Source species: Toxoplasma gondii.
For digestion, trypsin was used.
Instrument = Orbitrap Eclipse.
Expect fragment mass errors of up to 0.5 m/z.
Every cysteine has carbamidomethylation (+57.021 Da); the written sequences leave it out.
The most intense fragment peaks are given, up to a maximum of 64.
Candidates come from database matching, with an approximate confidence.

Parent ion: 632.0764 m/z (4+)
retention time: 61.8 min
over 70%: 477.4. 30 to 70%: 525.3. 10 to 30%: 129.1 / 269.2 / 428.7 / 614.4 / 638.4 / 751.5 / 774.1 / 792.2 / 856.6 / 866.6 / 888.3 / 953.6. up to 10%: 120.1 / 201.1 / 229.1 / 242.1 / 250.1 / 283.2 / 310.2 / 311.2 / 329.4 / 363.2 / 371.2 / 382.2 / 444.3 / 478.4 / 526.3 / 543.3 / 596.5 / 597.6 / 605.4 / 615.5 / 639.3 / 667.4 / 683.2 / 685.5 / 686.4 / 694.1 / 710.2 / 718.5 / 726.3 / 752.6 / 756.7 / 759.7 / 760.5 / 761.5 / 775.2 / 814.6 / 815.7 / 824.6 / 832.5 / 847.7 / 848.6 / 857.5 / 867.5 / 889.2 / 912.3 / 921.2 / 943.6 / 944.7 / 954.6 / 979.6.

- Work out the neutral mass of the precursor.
  First m/z − 1.00728, then × 4: 2524.276 Da.

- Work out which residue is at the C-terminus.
  Lysine (K).

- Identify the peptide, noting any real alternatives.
  LKEATAAEEAM(+15.99)KEQIDLISQYK (prob. 99%)

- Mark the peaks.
  129.1 [y1-18]; 310.2 [y2]; 371.2 [b3]; 525.3 [y4]; 526.3 [y4+i]; 543.3 [b5]; 596.5 [b6-18]; 614.4 [b6]; 615.5 [b6+i]; 638.4 [y5]; 639.3 [y5+i]; 667.4 [b7-18]; 683.2 [y11^2]; 685.5 [b7]; 710.2 [b13^2]; 751.5 [y6]; 752.6 [y6+i]; 756.7 [y12^2]; 774.1 [b14^2]; 792.2 [y13^2]; 814.6 [b8]; 856.6 [y14^2]; 866.6 [y7]; 867.5 [y7+i]; 888.3 [b16^2]; 921.2 [y15^2]; 943.6 [b9]; 944.7 [b17^2]; 979.6 [y8]

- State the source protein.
  Uncharacterized protein (TGME49_313380, A0A125YKB4), residues 201 to 222.